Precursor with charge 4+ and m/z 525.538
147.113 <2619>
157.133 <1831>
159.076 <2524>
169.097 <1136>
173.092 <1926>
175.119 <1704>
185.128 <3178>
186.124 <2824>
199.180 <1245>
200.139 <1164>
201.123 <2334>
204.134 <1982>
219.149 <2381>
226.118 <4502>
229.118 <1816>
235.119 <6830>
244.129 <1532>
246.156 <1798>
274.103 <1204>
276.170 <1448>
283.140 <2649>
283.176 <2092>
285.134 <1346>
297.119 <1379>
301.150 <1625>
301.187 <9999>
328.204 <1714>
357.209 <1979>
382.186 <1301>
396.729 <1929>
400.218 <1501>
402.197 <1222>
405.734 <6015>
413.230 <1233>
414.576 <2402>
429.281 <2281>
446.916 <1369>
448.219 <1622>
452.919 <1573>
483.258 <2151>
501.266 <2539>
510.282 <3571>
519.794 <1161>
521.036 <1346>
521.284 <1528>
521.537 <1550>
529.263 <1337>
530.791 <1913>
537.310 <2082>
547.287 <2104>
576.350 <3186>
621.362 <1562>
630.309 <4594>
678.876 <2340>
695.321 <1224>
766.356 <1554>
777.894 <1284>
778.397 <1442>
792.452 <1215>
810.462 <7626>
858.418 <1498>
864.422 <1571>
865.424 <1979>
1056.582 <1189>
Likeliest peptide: TGDKVELDGKFVPHFKPGK (confidence 99%)
Modifications: none | Molecular formula: C97H151N25O27 | Explained intensity: 65% | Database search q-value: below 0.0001 | Protein: Integration host factor subunit beta (ihfB, B6EIY1) | Position in protein: 66-84 | Protein's organism: Aliivibrio salmonicida | Measured neutral mass: 2098.123 Da
Labelled peaks:
- y1+, 147.113
- b2+, 159.076
- y2-H2O+, 186.124
- int. VE-CO, 201.123
- y2+, 204.134
- int. VE, 229.118
- int. PH, 235.119
- int. DK, 244.129
- b3+, 274.103
- int. KF, 276.170
- y3-H2O+, 283.176
- int. HF, 285.134
- int. GDK, 301.150
- y3+, 301.187
- y6++, 357.209
- int. PHF, 382.186
- int. GDKV, 400.218
- b4+, 402.197
- y7++, 405.734
- int. HFK, 413.230
- y11+++, 414.576
- y4+, 429.281
- int. DGKF, 448.219
- y12+++, 452.919
- b5-H2O+, 483.258
- b5+, 501.266
- int. PHFK, 510.282
- p-H2O++++, 521.036
- p-NH3++++, 521.284
- p-NH3++++ M+1, 521.537
- y5+, 576.350
- y11++, 621.362
- b6+, 630.309
- y12++, 678.876
- y7+, 810.462
- b8+, 858.418

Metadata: The sample comes from Aliivibrio salmonicida LFI1238. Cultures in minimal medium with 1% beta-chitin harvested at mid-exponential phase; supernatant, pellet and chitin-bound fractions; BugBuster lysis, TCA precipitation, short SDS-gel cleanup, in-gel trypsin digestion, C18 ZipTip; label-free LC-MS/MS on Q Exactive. Sample details: strain: LFI1238; medium: minimal medium with 1% beta-chitin as sole carbon source; time: mid-exponential phase. Peptides were generated by digestion with trypsin. Instrument and fragmentation method: Q Exactive, HCD.